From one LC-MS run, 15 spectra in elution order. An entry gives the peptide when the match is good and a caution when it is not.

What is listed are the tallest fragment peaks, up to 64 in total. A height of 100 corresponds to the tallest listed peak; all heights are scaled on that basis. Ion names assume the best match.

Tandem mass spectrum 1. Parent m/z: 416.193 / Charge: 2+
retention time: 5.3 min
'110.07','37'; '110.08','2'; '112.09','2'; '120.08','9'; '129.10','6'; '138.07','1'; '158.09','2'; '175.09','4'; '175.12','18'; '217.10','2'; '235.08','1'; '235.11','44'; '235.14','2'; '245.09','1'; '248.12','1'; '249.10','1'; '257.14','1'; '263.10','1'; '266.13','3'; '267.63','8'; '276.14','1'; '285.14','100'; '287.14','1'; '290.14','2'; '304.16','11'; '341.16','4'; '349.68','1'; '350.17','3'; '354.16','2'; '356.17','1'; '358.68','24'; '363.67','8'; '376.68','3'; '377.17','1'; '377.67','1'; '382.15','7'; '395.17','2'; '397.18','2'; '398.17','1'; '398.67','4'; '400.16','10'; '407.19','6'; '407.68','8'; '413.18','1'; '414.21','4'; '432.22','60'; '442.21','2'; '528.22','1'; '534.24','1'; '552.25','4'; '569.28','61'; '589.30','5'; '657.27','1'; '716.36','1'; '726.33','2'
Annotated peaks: no assignments
Proposed sequence: no reliable match

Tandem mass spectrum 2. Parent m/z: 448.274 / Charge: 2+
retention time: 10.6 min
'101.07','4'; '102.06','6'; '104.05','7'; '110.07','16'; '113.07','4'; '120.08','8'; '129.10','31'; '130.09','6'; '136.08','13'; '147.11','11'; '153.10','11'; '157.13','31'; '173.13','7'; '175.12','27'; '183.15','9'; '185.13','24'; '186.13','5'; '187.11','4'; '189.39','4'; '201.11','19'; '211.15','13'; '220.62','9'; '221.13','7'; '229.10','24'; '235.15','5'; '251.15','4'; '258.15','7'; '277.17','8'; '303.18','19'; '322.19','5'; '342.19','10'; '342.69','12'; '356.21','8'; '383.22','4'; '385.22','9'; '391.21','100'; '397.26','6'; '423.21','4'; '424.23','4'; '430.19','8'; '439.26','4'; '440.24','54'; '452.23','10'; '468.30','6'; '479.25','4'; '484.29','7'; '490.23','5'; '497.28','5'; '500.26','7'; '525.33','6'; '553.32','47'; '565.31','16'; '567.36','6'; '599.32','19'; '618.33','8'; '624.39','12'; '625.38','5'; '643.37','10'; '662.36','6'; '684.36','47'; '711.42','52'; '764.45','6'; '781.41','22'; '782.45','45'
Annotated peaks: no assignments
Proposed sequence: no confident match
Several fragments fit a peptide of similar m/z: LPMIHGAR (2+, m/z 447.76): y1 175.12, b2 211.15, y3 303.18, b3 342.19, y5 553.32, y6 684.36, y7 781.41

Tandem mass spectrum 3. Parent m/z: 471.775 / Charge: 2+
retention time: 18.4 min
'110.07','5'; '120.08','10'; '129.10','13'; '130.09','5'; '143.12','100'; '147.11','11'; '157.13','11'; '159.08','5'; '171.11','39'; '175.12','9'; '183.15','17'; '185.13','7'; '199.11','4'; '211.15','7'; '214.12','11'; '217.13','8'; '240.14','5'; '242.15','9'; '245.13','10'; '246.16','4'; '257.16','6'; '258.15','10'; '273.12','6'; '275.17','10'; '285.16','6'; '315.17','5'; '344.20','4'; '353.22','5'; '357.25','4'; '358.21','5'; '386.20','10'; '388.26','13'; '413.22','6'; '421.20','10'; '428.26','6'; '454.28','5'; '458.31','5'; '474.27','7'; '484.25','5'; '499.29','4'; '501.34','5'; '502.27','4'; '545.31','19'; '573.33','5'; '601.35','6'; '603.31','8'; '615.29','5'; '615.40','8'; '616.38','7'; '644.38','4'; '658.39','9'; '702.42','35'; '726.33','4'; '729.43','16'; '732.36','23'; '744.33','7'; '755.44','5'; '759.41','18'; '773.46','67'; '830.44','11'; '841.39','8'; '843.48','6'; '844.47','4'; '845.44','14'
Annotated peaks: no assignments
Proposed sequence: no confident match

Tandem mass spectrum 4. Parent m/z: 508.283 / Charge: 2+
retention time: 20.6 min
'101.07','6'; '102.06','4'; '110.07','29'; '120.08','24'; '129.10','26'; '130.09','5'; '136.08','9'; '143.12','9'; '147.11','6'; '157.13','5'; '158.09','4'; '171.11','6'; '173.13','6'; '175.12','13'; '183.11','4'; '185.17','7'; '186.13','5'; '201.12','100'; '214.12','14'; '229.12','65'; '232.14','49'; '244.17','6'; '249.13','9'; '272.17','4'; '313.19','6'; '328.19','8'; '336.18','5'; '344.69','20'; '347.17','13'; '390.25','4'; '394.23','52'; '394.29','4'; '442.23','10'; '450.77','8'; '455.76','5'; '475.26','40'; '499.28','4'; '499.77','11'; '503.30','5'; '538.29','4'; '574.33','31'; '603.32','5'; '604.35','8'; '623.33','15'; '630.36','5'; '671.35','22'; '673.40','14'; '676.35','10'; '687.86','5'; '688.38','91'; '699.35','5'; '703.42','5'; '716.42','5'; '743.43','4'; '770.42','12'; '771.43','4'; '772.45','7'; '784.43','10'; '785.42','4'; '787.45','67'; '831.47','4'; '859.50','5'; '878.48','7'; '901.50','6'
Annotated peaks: {"immonium Q": 101.07, "immonium K(ac)": 143.12, "y1-NH3": 158.09, "y1": 175.12, "b4": 442.23, "y8^2": 450.77, "y4": 475.26, "p-H2O^2": 499.28, "p-NH3^2": 499.77, "y5": 574.33, "y6": 673.40}
Proposed sequence: DGK[+42.0106]VVATQR
Reliability: medium

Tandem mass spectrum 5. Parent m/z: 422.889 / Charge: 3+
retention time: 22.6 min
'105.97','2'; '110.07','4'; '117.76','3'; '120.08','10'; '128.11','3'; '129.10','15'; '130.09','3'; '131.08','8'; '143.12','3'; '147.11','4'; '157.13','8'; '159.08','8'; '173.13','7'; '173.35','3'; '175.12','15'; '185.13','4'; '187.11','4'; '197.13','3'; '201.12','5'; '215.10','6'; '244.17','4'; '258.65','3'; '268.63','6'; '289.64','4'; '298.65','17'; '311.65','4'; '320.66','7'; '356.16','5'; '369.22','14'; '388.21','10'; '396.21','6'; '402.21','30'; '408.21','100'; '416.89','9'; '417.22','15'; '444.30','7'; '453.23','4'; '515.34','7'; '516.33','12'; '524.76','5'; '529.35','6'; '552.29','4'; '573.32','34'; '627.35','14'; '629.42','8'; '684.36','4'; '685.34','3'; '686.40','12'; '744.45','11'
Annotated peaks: no assignments
Proposed sequence: not identified

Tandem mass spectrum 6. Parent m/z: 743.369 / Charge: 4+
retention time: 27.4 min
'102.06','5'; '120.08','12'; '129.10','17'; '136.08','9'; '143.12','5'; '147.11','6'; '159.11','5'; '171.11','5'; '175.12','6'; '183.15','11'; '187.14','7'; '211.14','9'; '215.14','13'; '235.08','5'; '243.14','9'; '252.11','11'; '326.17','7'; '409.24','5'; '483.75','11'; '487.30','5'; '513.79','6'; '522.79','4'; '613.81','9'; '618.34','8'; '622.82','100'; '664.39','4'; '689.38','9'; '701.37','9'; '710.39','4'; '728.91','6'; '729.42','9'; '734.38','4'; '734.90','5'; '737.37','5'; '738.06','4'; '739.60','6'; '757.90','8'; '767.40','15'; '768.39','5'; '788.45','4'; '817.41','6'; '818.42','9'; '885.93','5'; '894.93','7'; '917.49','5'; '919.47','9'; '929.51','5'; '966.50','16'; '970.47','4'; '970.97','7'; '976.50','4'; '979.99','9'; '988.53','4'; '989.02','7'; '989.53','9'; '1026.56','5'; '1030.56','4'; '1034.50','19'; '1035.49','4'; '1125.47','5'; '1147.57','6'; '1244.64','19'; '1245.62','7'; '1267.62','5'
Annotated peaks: no assignments
Proposed sequence: no peptide assigned
Several fragments fit a peptide of similar m/z: IEPLDTEAMAQIR (2+, m/z 743.89): y1 175.12, b2 243.14, y4 487.30, y5 618.34, y6 689.38, y7 818.42, y8 919.47

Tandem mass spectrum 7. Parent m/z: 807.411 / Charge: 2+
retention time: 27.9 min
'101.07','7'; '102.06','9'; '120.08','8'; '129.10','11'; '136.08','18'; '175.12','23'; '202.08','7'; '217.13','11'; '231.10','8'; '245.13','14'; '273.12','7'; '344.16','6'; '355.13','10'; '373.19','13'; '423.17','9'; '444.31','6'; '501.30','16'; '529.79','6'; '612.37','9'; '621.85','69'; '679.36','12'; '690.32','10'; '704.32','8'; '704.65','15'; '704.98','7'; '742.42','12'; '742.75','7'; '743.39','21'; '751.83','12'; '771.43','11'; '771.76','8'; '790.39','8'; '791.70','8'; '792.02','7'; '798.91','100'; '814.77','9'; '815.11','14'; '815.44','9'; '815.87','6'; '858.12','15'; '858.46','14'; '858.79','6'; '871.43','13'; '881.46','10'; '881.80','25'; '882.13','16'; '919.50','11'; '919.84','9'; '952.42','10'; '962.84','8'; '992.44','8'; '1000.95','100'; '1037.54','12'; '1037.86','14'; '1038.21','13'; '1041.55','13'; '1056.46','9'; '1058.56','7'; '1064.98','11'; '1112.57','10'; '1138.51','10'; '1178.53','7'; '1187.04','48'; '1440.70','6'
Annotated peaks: no assignments
Proposed sequence: no confident match

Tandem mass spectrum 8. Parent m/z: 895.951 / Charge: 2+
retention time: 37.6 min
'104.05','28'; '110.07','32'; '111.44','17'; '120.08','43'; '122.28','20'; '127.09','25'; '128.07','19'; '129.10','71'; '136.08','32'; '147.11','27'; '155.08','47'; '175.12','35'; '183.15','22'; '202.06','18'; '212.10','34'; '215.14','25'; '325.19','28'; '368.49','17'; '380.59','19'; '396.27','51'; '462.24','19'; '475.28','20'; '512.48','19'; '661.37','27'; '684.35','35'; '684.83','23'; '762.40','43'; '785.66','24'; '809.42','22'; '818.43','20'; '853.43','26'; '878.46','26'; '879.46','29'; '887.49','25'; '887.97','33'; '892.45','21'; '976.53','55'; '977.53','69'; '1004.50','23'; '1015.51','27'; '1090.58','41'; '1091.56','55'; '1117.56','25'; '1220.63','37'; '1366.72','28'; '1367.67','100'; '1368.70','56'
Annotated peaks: no assignments
Proposed sequence: unassigned

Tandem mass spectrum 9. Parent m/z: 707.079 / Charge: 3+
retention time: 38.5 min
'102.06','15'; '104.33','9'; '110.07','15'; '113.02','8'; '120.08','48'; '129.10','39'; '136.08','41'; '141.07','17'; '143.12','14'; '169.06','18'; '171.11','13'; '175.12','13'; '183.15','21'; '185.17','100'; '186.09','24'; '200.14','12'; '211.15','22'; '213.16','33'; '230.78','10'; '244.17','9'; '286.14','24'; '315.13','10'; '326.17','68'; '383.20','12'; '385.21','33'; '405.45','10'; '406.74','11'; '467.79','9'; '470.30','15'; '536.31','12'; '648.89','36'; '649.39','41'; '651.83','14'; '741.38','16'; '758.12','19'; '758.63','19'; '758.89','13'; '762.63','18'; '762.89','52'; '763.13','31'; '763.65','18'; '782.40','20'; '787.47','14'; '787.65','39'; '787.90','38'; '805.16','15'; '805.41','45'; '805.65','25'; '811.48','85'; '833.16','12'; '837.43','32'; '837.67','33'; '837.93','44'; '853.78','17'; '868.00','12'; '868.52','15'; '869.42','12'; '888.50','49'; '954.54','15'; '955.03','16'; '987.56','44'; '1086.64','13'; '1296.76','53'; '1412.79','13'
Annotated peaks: no assignments
Proposed sequence: unknown

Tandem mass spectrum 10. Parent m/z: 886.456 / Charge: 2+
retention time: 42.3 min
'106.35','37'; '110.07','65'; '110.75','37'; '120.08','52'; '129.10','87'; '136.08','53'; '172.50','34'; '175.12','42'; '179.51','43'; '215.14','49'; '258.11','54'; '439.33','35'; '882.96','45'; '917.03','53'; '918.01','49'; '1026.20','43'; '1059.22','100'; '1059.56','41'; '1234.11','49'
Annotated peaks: no assignments
Proposed sequence: none found

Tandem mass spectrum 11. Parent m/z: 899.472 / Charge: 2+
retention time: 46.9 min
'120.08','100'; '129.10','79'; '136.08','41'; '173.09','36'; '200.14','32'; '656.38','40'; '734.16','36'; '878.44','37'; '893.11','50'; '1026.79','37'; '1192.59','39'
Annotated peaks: no assignments
Proposed sequence: unassigned

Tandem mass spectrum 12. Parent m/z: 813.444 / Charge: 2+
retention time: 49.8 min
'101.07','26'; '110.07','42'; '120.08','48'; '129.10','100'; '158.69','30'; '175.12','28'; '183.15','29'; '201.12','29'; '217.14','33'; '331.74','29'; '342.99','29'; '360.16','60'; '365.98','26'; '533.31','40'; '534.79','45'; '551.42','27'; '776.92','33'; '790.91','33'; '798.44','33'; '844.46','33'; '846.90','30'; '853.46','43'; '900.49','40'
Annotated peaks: no assignments
Proposed sequence: no confident match

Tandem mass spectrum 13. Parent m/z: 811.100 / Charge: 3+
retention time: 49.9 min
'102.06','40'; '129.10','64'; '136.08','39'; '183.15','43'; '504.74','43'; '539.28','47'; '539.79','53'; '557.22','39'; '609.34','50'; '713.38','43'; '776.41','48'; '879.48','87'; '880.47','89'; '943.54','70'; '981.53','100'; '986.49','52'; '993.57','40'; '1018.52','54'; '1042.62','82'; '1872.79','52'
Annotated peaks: no assignments
Proposed sequence: no confident match

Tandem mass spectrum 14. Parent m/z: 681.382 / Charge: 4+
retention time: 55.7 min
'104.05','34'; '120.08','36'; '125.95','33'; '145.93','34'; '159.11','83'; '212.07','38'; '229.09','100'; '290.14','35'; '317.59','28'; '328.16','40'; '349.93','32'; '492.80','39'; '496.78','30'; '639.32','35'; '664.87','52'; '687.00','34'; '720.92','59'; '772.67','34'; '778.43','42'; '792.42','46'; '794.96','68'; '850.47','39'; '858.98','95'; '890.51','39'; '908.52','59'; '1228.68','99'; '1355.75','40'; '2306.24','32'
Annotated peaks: no assignments
Proposed sequence: none found

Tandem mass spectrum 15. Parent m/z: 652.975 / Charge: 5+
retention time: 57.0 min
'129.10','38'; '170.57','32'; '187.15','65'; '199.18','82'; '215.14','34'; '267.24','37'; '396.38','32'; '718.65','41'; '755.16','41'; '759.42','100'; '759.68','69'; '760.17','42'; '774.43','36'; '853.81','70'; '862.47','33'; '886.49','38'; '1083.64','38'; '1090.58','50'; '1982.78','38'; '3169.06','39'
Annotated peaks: no assignments
Proposed sequence: no peptide assigned

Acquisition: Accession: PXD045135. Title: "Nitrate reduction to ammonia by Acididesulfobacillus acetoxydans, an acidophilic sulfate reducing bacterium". Sample source (organism): Acididesulfobacillus acetoxydans. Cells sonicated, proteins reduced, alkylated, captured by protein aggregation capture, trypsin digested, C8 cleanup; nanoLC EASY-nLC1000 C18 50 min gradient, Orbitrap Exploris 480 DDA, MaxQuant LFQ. Recorded for this sample: strain: DSM 29876; material: cells; medium: anoxic basal medium with glycerol and yeast extract; time: mid-exponential phase; treatment: nitrate as electron acceptor (20 mM nitrate). Digestion was done with trypsin. The spectra come from Orbitrap Exploris 480, and fragmentation was by HCD.